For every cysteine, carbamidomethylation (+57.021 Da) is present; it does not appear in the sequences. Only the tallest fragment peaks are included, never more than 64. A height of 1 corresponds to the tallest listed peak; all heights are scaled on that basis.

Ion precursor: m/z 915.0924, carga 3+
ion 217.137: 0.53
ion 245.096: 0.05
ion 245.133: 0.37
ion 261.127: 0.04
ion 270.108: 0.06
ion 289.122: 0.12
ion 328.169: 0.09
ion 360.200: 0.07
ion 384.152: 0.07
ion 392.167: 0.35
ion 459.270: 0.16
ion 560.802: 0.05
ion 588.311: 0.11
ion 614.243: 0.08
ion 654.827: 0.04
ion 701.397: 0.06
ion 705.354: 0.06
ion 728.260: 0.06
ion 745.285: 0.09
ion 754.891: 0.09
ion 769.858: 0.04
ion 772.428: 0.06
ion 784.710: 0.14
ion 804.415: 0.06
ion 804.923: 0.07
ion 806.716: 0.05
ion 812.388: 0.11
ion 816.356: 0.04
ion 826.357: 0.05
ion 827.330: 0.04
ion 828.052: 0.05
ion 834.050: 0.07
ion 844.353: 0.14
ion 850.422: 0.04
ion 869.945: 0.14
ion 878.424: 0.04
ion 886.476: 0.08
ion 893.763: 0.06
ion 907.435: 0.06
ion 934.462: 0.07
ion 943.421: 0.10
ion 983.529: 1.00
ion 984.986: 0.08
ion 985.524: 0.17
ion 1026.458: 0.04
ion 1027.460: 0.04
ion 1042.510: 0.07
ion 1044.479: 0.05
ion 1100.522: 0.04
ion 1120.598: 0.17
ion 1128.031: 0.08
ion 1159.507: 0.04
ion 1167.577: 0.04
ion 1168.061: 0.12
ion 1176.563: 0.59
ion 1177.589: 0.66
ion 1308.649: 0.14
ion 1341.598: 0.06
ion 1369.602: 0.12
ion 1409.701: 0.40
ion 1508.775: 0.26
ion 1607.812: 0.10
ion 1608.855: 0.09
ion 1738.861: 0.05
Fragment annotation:
mz,ion
217.137,a2
245.096,internal-M[Oxidation]P
245.133,b2
261.127,internal-IM[Oxidation]
270.108,internal-PGD
328.169,b3-CH4SO
360.200,y3
384.152,internal-PGDN
392.167,b3
459.270,y4
560.802,y10 2+
588.311,y5
614.243,internal-PGDNTE
654.827,y12 2+
701.397,y6
705.354,y13 2+
754.891,y14 2+
772.428,y7
784.710,y22 3+
804.415,y15 2+
804.923,y15 2+ M+1
869.945,y16 2+
886.476,y8
893.763,prec-CH4SO 3+
934.462,y17 2+
983.529,y9
984.986,y18 2+
1120.598,y10
1128.031,y21 2+
1168.061,y22-NH3 2+
1176.563,y22 2+
1308.649,y12
1409.701,y13
1508.775,y14
1738.861,y16
Top candidate: MIM[Oxidation]PGDNTEMVVTMGHPNAIEVGQR, 70%; M[Oxidation]IMPGDNTEMVVTMGHPNAIEVGQR, 25%
The site of the modification is ambiguous.
Protein: Elongation factor Tu (FUG_LOCUS122190, A0A2H3HLZ4) | Position in protein: 401-425 | Measured neutral mass: 2742.255 Da

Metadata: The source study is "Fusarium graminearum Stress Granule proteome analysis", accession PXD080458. Sample organism: Fusarium graminearum. Stress granule-enriched fraction separated by SDS-PAGE; bands excised and trypsin digested; EASY-nLC-1000 with PepMap C18, 90 min gradient; Q Exactive, positive mode, data-dependent top-10 HCD. Recorded for this sample: extract: stress granule-enriched fraction. Digestion of the proteins employed trypsin. Analysis was carried out on Q Exactive.